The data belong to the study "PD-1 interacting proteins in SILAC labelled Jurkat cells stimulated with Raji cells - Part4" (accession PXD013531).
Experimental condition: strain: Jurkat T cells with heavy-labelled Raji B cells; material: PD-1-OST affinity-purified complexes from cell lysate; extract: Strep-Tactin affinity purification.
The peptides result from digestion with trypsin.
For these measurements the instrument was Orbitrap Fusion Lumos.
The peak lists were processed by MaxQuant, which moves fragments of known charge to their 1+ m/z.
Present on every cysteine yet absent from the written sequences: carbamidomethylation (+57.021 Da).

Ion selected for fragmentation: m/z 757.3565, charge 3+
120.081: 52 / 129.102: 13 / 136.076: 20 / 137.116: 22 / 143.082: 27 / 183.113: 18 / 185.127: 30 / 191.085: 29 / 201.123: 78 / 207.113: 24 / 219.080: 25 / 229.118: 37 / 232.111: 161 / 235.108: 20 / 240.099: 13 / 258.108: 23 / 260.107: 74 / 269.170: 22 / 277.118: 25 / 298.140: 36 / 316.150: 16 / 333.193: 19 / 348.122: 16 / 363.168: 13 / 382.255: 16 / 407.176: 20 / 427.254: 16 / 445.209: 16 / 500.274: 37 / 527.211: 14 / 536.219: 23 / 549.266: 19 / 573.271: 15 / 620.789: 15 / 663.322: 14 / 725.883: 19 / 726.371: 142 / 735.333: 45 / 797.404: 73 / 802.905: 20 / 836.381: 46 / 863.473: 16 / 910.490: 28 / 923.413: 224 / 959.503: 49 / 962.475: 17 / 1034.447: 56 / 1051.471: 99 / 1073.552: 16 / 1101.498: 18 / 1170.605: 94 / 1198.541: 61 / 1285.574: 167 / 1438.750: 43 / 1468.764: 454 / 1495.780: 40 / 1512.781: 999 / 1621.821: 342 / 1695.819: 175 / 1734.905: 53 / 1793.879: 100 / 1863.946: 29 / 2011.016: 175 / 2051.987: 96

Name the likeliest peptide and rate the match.
SMEQVCGGDK[+8.0142]PYIAPSDLER[+10.0083], probability 99%

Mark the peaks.
185.127 = y1, 427.254 = y3, 726.371 = y6, 797.404 = y7, 910.490 = y8, 1073.552 = y9, 1170.605 = y10, 1695.819 = y15, 2051.987 = y18, 219.080 = b2, 348.122 = b3, 191.085 = a2, 136.076 = imm(Y)

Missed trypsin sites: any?
There are none.

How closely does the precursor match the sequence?
The calculated m/z comes out at 757.3564, for an error of +0.1 ppm.